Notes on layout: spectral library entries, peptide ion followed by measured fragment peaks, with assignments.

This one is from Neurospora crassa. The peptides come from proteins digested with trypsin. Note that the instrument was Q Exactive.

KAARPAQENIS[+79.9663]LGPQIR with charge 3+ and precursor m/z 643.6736
m/z 101.072; rel_int 11; annotation Imm-Q
m/z 129.102; rel_int 78
m/z 155.118; rel_int 12
m/z 175.119; rel_int 33; annotation y1+
m/z 183.113; rel_int 11; annotation b2-NH3+
m/z 200.140; rel_int 10; annotation b2+
m/z 254.161; rel_int 15; annotation int RP
m/z 257.160; rel_int 14; annotation y4++
m/z 302.720; rel_int 11
m/z 353.704; rel_int 13; annotation b7-NH3++
m/z 391.235; rel_int 11
m/z 418.223; rel_int 14; annotation b8-NH3++
m/z 426.740; rel_int 15; annotation b8++
m/z 475.244; rel_int 22; annotation b9-NH3++
m/z 483.761; rel_int 24; annotation b9++
m/z 513.315; rel_int 42; annotation y4+
m/z 526.306; rel_int 12
m/z 570.336; rel_int 100; annotation y5+
m/z 594.829; rel_int 13
m/z 595.338; rel_int 16
m/z 599.665; rel_int 14
m/z 605.337; rel_int 22
m/z 608.849; rel_int 13
m/z 617.356; rel_int 15
m/z 683.419; rel_int 34; annotation y6+
m/z 723.426; rel_int 12; annotation b7+
m/z 752.443; rel_int 60; annotation y7-H3PO4+
m/z 770.449; rel_int 11
m/z 780.441; rel_int 25
m/z 798.430; rel_int 10
m/z 807.941; rel_int 11
m/z 816.456; rel_int 28; annotation y15-H3PO4++
m/z 835.447; rel_int 11; annotation b8-NH3+
m/z 838.419; rel_int 10
m/z 843.460; rel_int 30
m/z 851.971; rel_int 64; annotation y16-H3PO4++
m/z 865.527; rel_int 23; annotation y8-H3PO4+
m/z 949.491; rel_int 13; annotation b9-NH3+
m/z 966.509; rel_int 28; annotation b9+
m/z 979.571; rel_int 13; annotation y9-H3PO4+
Reliability: very strong, 99%

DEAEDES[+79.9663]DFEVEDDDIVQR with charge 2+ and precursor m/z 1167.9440
m/z 102.056; rel_int 10; annotation Imm-E
m/z 112.088; rel_int 8; annotation Imm-R-NH3
m/z 120.081; rel_int 14; annotation Imm-F
m/z 129.103; rel_int 13
m/z 136.062; rel_int 9
m/z 136.076; rel_int 12
m/z 169.097; rel_int 8
m/z 175.119; rel_int 52; annotation y1+
m/z 199.071; rel_int 9
m/z 201.088; rel_int 28; annotation int EA
m/z 208.260; rel_int 12
m/z 217.082; rel_int 40; annotation a2+
m/z 227.067; rel_int 10; annotation b2-H2O+
m/z 245.078; rel_int 100; annotation b2+
m/z 286.151; rel_int 9; annotation y2-NH3+
m/z 288.120; rel_int 9; annotation a3+
m/z 296.088; rel_int 9
m/z 298.105; rel_int 11; annotation b3-H2O+
m/z 303.178; rel_int 49; annotation y2+
m/z 316.115; rel_int 55; annotation b3+
m/z 402.247; rel_int 52; annotation y3+
m/z 415.160; rel_int 10
m/z 429.126; rel_int 11
m/z 445.157; rel_int 13; annotation b4+
m/z 515.332; rel_int 46; annotation y4+
m/z 540.159; rel_int 13
m/z 630.358; rel_int 35; annotation y5+
m/z 705.237; rel_int 9
m/z 712.370; rel_int 13
m/z 745.386; rel_int 32; annotation y6+
m/z 860.414; rel_int 42; annotation y7+
m/z 971.445; rel_int 10; annotation y8-H2O+
m/z 989.459; rel_int 65; annotation y8+
m/z 1088.525; rel_int 57; annotation y9+
m/z 1118.567; rel_int 10
m/z 1119.055; rel_int 8
m/z 1175.502; rel_int 9
m/z 1199.559; rel_int 11; annotation y10-H2O+
m/z 1217.572; rel_int 24; annotation y10+
m/z 1364.645; rel_int 14; annotation y11+
Reliability: very strong, 99%